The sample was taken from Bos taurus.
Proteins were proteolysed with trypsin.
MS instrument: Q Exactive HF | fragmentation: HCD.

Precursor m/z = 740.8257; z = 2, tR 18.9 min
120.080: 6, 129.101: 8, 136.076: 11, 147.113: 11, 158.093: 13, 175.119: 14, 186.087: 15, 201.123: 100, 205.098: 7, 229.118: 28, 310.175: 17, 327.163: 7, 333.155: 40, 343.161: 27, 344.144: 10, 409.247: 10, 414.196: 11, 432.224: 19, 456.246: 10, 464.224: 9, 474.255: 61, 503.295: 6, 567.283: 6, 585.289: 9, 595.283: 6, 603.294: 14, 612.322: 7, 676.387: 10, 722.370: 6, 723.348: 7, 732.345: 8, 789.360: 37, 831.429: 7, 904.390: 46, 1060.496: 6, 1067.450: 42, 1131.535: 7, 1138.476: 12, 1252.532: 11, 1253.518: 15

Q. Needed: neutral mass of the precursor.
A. Using (m/z − 1.00728) × 2, the mass is 1479.637 Da.

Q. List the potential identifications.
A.
- DINAYN(+0.98)GEEPTEK, probability 99%

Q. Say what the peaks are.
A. 129.101 [y1-H2O]; 136.076 [imm Y]; 147.113 [y1]; 158.093 [int NA-CO]; 186.087 [int NA]; 201.123 [a2]; 229.118 [b2]; 343.161 [b3]; 414.196 [b4]; 456.246 [y4-H2O]; 474.255 [y4]; 585.289 [y5-H2O]; 603.294 [y5]; 732.345 [y6]; 789.360 [y7]; 904.390 [y8]; 1067.450 [y9]; 1138.476 [y10]; 1252.532 [y11]

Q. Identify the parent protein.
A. Peroxiredoxin-6 (PRDX6, O77834), residues 85 to 97.

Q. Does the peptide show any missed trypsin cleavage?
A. Zero missed sites.

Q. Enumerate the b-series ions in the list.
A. b2, b3 and b4.